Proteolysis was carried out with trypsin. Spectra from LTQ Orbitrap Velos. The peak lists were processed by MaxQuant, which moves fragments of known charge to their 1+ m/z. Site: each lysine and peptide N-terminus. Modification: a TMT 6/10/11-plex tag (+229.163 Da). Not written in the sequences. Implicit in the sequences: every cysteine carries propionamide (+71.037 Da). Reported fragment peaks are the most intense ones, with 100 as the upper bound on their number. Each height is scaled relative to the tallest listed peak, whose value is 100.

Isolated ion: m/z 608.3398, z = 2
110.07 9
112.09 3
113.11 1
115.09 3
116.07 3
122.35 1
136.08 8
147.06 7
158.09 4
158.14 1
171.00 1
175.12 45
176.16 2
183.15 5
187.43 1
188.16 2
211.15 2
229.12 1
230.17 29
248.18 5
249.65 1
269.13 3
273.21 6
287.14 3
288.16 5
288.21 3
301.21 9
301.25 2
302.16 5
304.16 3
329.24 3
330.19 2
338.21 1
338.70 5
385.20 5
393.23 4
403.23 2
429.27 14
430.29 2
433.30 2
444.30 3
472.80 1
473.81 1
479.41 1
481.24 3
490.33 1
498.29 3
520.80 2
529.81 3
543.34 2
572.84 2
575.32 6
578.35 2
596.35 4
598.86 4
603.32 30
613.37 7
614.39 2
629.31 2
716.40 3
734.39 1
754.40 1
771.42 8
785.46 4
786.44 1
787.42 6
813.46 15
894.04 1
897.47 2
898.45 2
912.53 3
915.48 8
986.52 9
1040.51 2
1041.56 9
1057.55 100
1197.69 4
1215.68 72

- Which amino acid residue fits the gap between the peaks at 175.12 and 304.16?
  Observed difference: 129.04. Matching residue: glutamate (E). Residue mass: 129.04.

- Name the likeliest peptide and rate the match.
  AQCPIVER
ID confidence: confident, 99%

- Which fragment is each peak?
  1215.68 prec+ | 175.12 y1+ | 603.32 b3+ | 230.17 cleaved tag | 813.46 b5+ | 429.27 b2+ | 301.21 b1+ | 1041.56 b7+ | 915.48 y7+ | 613.37 y5+ | 787.42 y6+ | 575.32 a3+ | 273.21 a1+ | 158.09 y1-NH3+ | 596.35 y5-NH3+ | 785.46 a5+ | 304.16 y2+ | 287.14 y2-NH3+ | 912.53 b6+ | 112.09 immonium R-NH3 | 897.47 y7-H2O+ | 898.45 y7-NH3+ | 403.23 y3+

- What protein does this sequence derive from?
  Small ribosomal subunit protein uS7 (Rps5, P97461), residues 64 to 71.

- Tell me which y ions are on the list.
  y1, y2, y3, y5, y6 and y7.

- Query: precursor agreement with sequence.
  Since the calculated m/z is 608.3395, the error works out to +0.5 ppm.